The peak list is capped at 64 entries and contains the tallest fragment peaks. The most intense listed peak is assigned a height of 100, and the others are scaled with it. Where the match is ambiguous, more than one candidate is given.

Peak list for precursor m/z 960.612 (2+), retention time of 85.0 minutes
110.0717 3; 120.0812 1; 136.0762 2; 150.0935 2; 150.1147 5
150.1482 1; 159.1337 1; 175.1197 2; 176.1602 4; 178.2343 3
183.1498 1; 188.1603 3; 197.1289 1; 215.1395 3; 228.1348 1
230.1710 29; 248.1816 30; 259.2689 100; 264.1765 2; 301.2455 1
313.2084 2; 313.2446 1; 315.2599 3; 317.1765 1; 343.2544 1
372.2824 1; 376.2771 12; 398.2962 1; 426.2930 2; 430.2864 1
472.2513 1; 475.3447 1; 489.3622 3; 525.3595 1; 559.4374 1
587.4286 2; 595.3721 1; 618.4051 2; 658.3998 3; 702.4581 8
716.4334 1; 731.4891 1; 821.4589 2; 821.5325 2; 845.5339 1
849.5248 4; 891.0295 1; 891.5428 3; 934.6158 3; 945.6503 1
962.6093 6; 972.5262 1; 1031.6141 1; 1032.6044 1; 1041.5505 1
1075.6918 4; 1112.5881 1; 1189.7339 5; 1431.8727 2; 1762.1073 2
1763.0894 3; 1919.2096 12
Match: (+229.16)-K(+229.16)DFLINIELK(+229.16)
Assignment confidence: 99%
Modified residues: a TMT 6/10/11-plex tag on the N-terminus, a TMT 6/10/11-plex tag on K1 and a TMT 6/10/11-plex tag on K10 | Calculated monoisotopic mass: 1919.2064 Da | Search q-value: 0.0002 | Source protein: Uncharacterized protein YqiK (yqiK, P54527) | Residues: 102-111 | Taxon: Bacillus subtilis | Precursor neutral mass: 1919.209 Da | Stretches of unproven order: none
Peak labels:
110.0717 3 (unknown); 120.0812 1 (immonium F); 136.0762 2 (unknown); 150.0935 2 (unknown); 150.1147 5 (unknown)
150.1482 1 (unknown); 159.1337 1 (unknown); 175.1197 2 (unknown); 176.1602 4 (unknown); 178.2343 3 (unknown)
183.1498 1 (unknown); 188.1603 3 (unknown); 197.1289 1 (unknown); 215.1395 3 (unknown); 228.1348 1 (unknown)
230.1710 29 (whole tag); 248.1816 30 (unknown); 259.2689 100 (unknown); 264.1765 2 (unknown); 301.2455 1 (unknown)
313.2084 2 (unknown); 313.2446 1 (unknown); 315.2599 3 (unknown); 317.1765 1 (unknown); 343.2544 1 (unknown)
372.2824 1 (unknown); 376.2771 12 (y1); 398.2962 1 (unknown); 426.2930 2 (unknown); 430.2864 1 (unknown)
472.2513 1 (unknown); 475.3447 1 (unknown); 489.3622 3 (y2); 525.3595 1 (unknown); 559.4374 1 (a1)
587.4286 2 (b1); 595.3721 1 (b6(2+)); 618.4051 2 (y3); 658.3998 3 (y9-H2O(2+)); 702.4581 8 (b2)
716.4334 1 (b8(2+)); 731.4891 1 (y4); 821.4589 2 (unknown); 821.5325 2 (a3); 845.5339 1 (y5)
849.5248 4 (b3); 891.0295 1 (unknown); 891.5428 3 (unknown); 934.6158 3 (a4); 945.6503 1 (unknown)
962.6093 6 (b4); 972.5262 1 (unknown); 1031.6141 1 (unknown); 1032.6044 1 (unknown); 1041.5505 1 (unknown)
1075.6918 4 (b5); 1112.5881 1 (unknown); 1189.7339 5 (b6); 1431.8727 2 (b8); 1762.1073 2 (unknown)
1763.0894 3 (unknown); 1919.2096 12 (unknown)

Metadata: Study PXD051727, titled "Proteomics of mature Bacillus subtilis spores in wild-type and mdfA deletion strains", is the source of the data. Sample origin: Bacillus subtilis PY79. Recorded for this sample: strain: PY79; material: mature spores; extract: high pH reversed-phase peptide fraction; fraction: 7. Proteins were subjected to digestion with trypsin. The experiment used Orbitrap Fusion as its mass spectrometer.